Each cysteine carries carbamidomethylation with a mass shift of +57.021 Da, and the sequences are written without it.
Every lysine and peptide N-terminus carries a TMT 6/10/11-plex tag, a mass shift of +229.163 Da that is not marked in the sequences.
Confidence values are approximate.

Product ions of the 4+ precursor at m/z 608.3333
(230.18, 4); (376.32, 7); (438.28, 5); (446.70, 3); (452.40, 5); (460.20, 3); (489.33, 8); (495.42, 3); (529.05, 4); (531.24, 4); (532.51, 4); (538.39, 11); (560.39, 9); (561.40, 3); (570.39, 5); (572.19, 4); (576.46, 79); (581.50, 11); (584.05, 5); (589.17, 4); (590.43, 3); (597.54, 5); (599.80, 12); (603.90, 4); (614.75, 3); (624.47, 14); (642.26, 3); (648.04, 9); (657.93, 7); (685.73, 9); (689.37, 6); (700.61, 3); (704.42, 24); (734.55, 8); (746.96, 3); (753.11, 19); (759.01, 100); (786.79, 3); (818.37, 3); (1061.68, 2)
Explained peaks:
376.32,y1
489.33,y2
560.39,y3
689.37,y4
818.37,y5
576.46,y10+++
460.20,b2
589.17,b3
704.42,b4
1061.68,b5
531.24,b5++
599.80,b6++
538.39,b9+++
581.50,b10+++
624.47,b11+++
648.04,b12+++
685.73,y9++ or b13+++
Interpretation: TEEDKHREEEEALK
Estimated confidence: very high
Competing matches: none in contention
Elemental formula: C95[13C]12H175N24[15N]3O36; Calculated monoisotopic mass: 2429.3007 Da; Precursor error: +1.4 ppm; Share of listed intensity explained: 51%; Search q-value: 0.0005; Organism: Paratrimastix pyriformis; Observed mass: 2429.304 Da

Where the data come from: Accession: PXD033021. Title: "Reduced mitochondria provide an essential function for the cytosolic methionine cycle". Derived from Paratrimastix pyriformis. Sample details: material: cells; tmt channels: differential centrifugation subcellular fractions (LOPIT). Digestion protease: trypsin. Fragment spectra were generated by CID and measured on Orbitrap Fusion. Low-resolution MS/MS; allow 0.5 m/z on fragment masses.